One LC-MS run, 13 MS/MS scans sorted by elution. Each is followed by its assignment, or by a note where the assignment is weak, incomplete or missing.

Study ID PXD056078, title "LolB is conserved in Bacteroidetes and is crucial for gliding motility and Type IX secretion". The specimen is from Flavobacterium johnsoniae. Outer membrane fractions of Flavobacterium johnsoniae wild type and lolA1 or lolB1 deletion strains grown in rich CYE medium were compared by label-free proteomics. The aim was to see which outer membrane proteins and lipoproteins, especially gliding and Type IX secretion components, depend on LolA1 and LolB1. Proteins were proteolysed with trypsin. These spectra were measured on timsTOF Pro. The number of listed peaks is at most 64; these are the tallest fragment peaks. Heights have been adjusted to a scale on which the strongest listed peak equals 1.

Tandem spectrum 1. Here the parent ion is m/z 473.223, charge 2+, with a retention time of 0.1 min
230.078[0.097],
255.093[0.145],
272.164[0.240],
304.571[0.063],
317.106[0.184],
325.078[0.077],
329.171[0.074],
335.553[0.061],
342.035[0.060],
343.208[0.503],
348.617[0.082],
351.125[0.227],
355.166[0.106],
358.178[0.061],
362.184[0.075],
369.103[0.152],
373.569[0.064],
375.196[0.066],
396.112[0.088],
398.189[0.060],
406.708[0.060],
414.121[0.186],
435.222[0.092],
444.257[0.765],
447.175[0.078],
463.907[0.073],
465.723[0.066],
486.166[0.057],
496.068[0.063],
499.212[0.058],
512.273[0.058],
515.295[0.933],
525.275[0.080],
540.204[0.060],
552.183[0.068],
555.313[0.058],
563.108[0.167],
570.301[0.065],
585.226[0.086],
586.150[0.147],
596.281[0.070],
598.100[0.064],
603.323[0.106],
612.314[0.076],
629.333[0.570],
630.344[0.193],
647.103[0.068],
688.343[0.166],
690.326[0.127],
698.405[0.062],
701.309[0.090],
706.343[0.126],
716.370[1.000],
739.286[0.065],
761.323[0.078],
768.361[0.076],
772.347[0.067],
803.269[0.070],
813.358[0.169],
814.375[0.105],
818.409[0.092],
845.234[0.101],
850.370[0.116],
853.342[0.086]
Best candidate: NN[Deamidated]SNATAPR
Confidence in the match: about even, 55%
Competing matches: N[Deamidated]NSNATAPR [about even, 45%]
These differ only in where the modification sits.
Ions assigned for the leading candidate: 230.078 [b2], 317.106 [b3], 343.208 [y3], 414.121 [b4-NH3], 444.257 [y4], 515.295 [y5], 585.226 [b6-H2O], 612.314 [y6-NH3], 629.333 [y6], 716.370 [y7], 814.375 [y8-NH3]

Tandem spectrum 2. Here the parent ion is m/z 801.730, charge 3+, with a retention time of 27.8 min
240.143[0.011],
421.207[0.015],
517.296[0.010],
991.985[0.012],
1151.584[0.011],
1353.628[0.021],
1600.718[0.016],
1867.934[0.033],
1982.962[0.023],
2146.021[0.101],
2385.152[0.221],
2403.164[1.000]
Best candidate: EKYN[Deamidated]GFYVGGHVGADKYELQK
Confidence in the match: about even, 45%
Competing matches: something unlisted [about even, 55%]
Ions assigned: 421.207 [b3], 517.296 [y4], 991.985 [y18^2], 1867.934 [y17], 1982.962 [y18], 2146.021 [y19], 2403.164 [prec]

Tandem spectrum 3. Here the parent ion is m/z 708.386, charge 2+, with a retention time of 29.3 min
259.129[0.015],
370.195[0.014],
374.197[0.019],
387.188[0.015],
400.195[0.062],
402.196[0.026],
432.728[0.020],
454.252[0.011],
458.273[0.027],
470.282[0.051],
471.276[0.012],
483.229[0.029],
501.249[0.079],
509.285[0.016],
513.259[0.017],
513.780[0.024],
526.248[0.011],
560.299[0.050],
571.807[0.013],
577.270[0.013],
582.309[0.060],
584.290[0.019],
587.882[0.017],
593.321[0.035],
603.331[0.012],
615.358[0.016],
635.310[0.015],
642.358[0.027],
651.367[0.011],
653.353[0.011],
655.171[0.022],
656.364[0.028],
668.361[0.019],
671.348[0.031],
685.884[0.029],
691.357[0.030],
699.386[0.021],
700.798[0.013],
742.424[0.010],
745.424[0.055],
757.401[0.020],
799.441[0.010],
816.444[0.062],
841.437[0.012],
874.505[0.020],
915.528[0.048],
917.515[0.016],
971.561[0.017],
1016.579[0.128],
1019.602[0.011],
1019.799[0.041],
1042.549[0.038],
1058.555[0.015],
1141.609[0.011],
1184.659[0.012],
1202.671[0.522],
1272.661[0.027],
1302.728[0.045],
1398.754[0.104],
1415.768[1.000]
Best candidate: NVWTVAK[Carbamidomethyl]NAVEK
Confidence in the match: more likely than not, 75%
Competing matches: something unlisted [less likely, 25%]
Ions assigned: 259.129 [y2-NH3], 400.195 [b3], 458.273 [y8^2], 483.229 [b4-H2O], 501.249 [b4], 560.299 [y5], 582.309 [b5-H2O], 593.321 [y10-NH3^2], 642.358 [y11-H2O^2], 651.367 [y11^2], 653.353 [b6-H2O], 671.348 [b6], 699.386 [prec-H2O^2], 745.424 [y6], 799.441 [y7-NH3], 816.444 [y7], 915.528 [y8], 1016.579 [y9], 1184.659 [y10-H2O], 1202.671 [y10], 1415.768 [prec]

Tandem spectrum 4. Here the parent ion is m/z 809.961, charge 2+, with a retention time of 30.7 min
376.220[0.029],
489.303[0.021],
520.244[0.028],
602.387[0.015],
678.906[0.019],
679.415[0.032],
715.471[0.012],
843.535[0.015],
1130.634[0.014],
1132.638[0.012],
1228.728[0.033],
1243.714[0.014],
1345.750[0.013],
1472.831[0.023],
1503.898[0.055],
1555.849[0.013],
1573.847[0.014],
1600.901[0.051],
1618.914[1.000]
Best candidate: DFKEAK[Carbamidomethyl]QLLLTQK
Confidence in the match: more likely than not, 75%
Competing matches: something unlisted [less likely, 25%]
Ions assigned: 376.220 [y3], 489.303 [y4], 520.244 [b4], 602.387 [y5], 678.906 [y11^2], 715.471 [y6], 843.535 [y7], 1130.634 [b9], 1228.728 [y10], 1243.714 [b10], 1472.831 [b12], 1503.898 [y12], 1618.914 [prec]

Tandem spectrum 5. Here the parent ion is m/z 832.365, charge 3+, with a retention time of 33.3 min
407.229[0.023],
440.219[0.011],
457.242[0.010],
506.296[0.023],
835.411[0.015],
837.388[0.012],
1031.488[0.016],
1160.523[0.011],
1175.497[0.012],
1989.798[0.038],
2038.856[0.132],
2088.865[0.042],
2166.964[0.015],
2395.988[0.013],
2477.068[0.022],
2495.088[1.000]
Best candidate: VNDKPDFEC[Carbamidomethyl]MVEGHTDDVPYK
Confidence in the match: highly likely, 90%
Mods: carbamidomethylation on C9 | Elemental formula: C107H159N27O38S2 | Backbone bonds with an ion: 8 of 20 | Peptide ends: one end was not made by the enzyme | Order not fixed by the main ion series: N2-D3, P5-V11, G13-H14, T15-D17, P19-K21
Ions assigned: 407.229 [y3], 440.219 [b4-NH3], 457.242 [b4], 506.296 [y4], 837.388 [y7], 1031.488 [y9], 1160.523 [y10], 1989.798 [b17], 2038.856 [y17], 2088.865 [b18], 2166.964 [y18], 2395.988 [y20], 2495.088 [prec]

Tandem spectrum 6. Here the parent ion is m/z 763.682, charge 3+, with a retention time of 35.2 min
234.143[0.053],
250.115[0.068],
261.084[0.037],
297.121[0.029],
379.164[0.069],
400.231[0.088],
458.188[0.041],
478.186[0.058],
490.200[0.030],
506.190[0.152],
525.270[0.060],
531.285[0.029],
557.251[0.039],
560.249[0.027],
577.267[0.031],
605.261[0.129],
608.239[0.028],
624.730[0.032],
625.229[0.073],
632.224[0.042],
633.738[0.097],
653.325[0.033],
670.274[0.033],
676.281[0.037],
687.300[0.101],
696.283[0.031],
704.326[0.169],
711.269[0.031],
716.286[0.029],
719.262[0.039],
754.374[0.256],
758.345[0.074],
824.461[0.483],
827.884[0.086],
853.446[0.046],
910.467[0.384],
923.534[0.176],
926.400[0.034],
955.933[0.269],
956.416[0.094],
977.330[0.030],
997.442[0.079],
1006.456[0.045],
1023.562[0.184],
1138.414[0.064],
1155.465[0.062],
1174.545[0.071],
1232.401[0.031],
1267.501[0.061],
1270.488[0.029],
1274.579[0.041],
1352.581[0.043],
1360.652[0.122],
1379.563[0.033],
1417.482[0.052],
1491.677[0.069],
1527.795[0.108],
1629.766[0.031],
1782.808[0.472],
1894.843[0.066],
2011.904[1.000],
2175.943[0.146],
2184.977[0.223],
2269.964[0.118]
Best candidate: NYTQEYMADQLGVTQAGYSK, carrying a sodium ion in place of a proton (+21.982 Da) at an undetermined site
Confidence in the match: highly likely, 90%
Ions assigned: 234.143 [y2], 250.115 [a2], 261.084 [b2-NH3], 379.164 [b3], 490.200 [b4-NH3], 525.270 [y5], 653.325 [y6], 754.374 [y7], 853.446 [y8], 910.467 [y9], 955.933 [y17^2], 997.442 [y18-H2O^2], 1006.456 [y18^2], 1023.562 [y10], 1138.414 [b9], 1379.563 [b11], 1782.808 [y16], 2011.904 [y18]

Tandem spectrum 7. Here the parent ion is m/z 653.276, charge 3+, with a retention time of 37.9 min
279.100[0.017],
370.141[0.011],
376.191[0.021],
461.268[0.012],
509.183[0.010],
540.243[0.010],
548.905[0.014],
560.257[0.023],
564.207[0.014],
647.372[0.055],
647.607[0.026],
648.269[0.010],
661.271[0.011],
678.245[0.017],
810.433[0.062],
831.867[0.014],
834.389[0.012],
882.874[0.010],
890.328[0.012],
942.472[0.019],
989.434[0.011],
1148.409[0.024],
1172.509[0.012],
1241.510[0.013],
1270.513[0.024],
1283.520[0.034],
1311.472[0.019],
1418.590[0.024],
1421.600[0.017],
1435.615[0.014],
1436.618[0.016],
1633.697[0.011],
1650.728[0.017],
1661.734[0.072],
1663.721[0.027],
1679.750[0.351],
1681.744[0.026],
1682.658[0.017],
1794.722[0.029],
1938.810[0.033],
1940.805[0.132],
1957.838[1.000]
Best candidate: none found

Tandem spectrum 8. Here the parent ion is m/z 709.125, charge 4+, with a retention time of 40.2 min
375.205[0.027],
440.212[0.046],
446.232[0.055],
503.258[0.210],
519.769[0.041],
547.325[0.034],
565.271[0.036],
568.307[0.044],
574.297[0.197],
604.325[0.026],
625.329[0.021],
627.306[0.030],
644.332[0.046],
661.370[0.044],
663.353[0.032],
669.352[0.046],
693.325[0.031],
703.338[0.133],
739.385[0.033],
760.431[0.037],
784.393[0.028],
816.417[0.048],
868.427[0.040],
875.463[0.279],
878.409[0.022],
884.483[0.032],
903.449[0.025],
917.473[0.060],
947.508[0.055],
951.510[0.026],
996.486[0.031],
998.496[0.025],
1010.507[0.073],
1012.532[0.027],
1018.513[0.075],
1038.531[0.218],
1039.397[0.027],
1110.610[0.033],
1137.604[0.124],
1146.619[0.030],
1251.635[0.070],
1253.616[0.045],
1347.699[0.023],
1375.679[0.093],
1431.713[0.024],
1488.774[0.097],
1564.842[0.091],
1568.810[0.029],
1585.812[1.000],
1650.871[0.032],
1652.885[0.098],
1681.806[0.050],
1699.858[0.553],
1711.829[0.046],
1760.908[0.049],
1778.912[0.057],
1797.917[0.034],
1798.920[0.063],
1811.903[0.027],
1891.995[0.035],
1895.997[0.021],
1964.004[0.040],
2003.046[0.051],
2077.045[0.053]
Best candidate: KLSTVNVDYVNPLNEKTTLEAGAEAR isolated at M+1
Confidence in the match: about even, 60%
Competing matches: KLSTVNVDYVN[Deamidated]PLNEKTTLEAGAEAR [less likely, 10%]; KLSTVN[Deamidated]VDYVNPLNEKTTLEAGAEAR [less likely, 10%]; KLSTVNVDYVNPLN[Deamidated]EKTTLEAGAEAR [less likely, 5%]
The 1 Da shift has two readings: isotope or deamidation.
Ions assigned for the leading candidate: 375.205 [y3], 446.232 [y4], 503.258 [y5], 574.297 [y6], 703.338 [y7], 816.417 [y8], 917.473 [y9], 1018.513 [y10], 1146.619 [y11], 1797.917 [b16-NH3], 1798.920 [b16-NH3+i]

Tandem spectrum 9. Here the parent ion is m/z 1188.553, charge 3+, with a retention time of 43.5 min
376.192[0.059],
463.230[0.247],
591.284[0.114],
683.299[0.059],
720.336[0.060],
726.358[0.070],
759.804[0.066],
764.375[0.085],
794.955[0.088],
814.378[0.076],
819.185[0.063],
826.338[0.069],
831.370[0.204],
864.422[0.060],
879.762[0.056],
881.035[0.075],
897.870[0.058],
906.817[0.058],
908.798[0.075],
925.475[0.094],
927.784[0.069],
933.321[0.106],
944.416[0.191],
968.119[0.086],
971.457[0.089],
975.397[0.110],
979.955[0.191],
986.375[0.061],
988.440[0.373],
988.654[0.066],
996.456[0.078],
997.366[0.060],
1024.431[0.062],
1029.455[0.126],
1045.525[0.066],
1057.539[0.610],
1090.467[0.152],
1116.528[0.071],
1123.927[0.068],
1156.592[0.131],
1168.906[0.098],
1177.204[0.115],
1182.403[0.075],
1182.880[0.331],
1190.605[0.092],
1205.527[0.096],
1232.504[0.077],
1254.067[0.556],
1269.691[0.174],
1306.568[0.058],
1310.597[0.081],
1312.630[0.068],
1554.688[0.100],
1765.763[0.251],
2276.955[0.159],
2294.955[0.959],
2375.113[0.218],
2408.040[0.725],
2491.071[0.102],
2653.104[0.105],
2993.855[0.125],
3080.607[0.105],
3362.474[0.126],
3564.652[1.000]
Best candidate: AIGQSNEMLIVIDGM[Oxidation]PINNGNNTN[Deamidated]DGTTAQSSGGR
Confidence in the match: less likely, 35%
Competing matches: AIGQSNEMLIVIDGM[Oxidation]PINNGNN[Deamidated]TNDGTTAQSSGGR [less likely, 35%]; AIGQSNEMLIVIDGM[Oxidation]PINN[Deamidated]GNNTNDGTTAQSSGGR [less likely, 15%]; something unlisted [less likely, 15%]
These differ only in where the modification sits.
Ions assigned for the leading candidate: 376.192 [y4], 463.230 [y5], 591.284 [y6], 683.299 [b7-NH3], 826.338 [y17^2], 831.370 [b8], 864.422 [y9], 988.440 [y20^2], 1057.539 [b10], 1090.467 [y22^2], 1156.592 [b11], 1182.880 [prec-NH3^3], 1254.067 [y25^2], 1269.691 [b12], 1310.597 [y26^2], 1765.763 [y18], 2276.955 [y23-H2O], 2294.955 [y23], 2408.040 [y24], 3362.474 [y33-NH3]

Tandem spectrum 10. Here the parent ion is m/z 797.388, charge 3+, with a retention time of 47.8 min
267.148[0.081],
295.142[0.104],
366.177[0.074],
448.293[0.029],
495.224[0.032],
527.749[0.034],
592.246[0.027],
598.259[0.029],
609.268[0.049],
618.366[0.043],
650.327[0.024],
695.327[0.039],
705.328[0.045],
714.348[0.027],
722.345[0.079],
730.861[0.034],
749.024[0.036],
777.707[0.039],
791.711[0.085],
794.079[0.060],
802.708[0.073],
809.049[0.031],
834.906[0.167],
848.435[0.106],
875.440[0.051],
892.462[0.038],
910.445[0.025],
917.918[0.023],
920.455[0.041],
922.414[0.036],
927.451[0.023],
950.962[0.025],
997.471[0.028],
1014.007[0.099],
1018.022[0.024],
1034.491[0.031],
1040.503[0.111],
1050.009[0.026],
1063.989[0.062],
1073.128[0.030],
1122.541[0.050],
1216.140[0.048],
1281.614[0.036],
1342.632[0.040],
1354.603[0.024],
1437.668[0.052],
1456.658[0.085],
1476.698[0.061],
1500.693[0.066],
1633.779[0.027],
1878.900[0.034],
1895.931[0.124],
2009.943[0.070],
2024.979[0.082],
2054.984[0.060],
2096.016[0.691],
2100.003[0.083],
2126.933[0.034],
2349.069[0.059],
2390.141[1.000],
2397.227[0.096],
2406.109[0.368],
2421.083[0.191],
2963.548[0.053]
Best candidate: FFAENLGILDNNTADDAVTTVK, carrying a sodium ion in place of a proton (+21.982 Da) at an undetermined site
Confidence in the match: about even, 40%
Competing matches: something unlisted [about even, 60%]
Ions assigned: 267.148 [a2], 295.142 [b2], 366.177 [b3], 495.224 [b4], 592.246 [b5-NH3], 609.268 [b5], 705.328 [b6-NH3], 722.345 [b6], 791.711 [prec-NH3^3], 834.906 [y16^2], 848.435 [y8], 875.440 [b8-NH3], 892.462 [b8], 1878.900 [y18-NH3], 1895.931 [y18], 2024.979 [y19], 2096.016 [y20], 2126.933 [b20-H2O], 2390.141 [prec]

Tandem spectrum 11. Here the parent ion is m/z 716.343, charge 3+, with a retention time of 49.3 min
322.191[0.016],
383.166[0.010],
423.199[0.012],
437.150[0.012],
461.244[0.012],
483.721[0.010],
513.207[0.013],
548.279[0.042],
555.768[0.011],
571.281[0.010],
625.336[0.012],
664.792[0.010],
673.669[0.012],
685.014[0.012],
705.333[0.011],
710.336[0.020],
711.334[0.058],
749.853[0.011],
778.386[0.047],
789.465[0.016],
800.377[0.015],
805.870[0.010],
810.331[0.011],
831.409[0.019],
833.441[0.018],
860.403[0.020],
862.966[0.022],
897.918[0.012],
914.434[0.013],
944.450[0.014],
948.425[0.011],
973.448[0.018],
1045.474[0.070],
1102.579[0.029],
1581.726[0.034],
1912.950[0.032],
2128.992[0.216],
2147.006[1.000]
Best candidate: EIGQLGFFDPESIKPEFR + a calcium ion in place of two protons (+37.947 Da) (site open)
Confidence in the match: about even, 40%
Competing matches: something unlisted [about even, 60%]
Ions assigned: 322.191 [y2], 548.279 [y4], 710.336 [prec-H2O^3], 789.465 [y6], 800.377 [b14^2], 860.403 [y14^2], 944.450 [y16-NH3^2], 1102.579 [y9], 1581.726 [b14-H2O], 2147.006 [prec]

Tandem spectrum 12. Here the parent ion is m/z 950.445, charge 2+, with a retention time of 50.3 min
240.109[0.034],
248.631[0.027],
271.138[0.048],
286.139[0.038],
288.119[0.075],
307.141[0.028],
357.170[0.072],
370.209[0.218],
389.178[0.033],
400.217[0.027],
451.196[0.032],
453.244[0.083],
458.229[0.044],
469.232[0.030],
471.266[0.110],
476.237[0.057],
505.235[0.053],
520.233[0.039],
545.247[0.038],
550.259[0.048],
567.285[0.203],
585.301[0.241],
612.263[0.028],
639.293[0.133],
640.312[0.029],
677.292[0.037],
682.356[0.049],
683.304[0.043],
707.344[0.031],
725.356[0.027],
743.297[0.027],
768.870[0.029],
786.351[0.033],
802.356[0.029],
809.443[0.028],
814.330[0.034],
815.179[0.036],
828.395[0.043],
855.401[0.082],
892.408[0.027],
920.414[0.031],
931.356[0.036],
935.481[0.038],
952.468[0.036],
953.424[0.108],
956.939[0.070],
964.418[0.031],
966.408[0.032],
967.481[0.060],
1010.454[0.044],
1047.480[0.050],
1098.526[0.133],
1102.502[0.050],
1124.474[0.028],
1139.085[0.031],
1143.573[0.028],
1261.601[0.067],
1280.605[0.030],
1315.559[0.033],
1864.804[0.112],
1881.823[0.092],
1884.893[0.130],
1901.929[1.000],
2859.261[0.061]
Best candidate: GNVVTNPGDLMYYGIDAT
Confidence in the match: highly likely, 90%
Mods: none | Elemental formula: C83H126N20O29S | Backbone bonds with an ion: 8 of 17 | Peptide ends: one end was not made by the enzyme | Order not fixed by the main ion series: G1-V3, T5-N6, G8-L10, G14-T18
Ions assigned: 271.138 [b3], 286.139 [internal-GDL], 288.119 [y3-H2O], 370.209 [b4], 453.244 [b5-H2O], 458.229 [y5-H2O], 476.237 [y5], 567.285 [b6-H2O], 585.301 [b6], 639.293 [y6], 682.356 [b7], 802.356 [y7], 967.481 [b10], 1098.526 [b11], 1261.601 [b12]

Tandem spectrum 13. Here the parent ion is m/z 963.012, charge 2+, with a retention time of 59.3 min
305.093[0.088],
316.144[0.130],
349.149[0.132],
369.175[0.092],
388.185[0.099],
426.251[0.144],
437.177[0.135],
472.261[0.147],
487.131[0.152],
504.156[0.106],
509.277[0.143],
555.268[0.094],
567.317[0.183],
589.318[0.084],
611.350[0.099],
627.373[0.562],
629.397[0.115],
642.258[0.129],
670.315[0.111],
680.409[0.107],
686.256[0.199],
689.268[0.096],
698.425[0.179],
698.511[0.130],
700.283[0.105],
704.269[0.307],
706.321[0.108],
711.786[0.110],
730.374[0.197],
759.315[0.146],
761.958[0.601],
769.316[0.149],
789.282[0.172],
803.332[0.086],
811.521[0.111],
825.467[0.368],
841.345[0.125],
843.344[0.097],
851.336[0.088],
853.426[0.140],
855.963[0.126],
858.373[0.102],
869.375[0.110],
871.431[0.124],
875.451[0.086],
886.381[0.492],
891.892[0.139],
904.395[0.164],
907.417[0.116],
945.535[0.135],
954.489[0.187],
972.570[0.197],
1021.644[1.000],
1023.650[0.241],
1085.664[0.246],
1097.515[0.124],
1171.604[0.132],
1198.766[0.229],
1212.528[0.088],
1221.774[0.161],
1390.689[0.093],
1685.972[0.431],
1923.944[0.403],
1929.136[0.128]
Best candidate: N[Deamidated]GC[Carbamidomethyl]GNTVTVPILAPLELR
Confidence in the match: about even, 45%
Competing matches: NGC[Carbamidomethyl]GN[Deamidated]TVTVPILAPLELR [less likely, 30%]; something unlisted [less likely, 25%]
These differ only in where the modification sits.
Ions assigned for the leading candidate: 305.093 [a3], 487.131 [b5-NH3], 504.156 [b5], 627.373 [y5], 680.409 [y6-H2O], 686.256 [b7-H2O], 698.425 [y6], 704.269 [b7], 811.521 [y7], 886.381 [b9-H2O], 904.395 [b9], 954.489 [prec-NH3^2], 1021.644 [y9], 1097.515 [b11-NH3], 1221.774 [y11]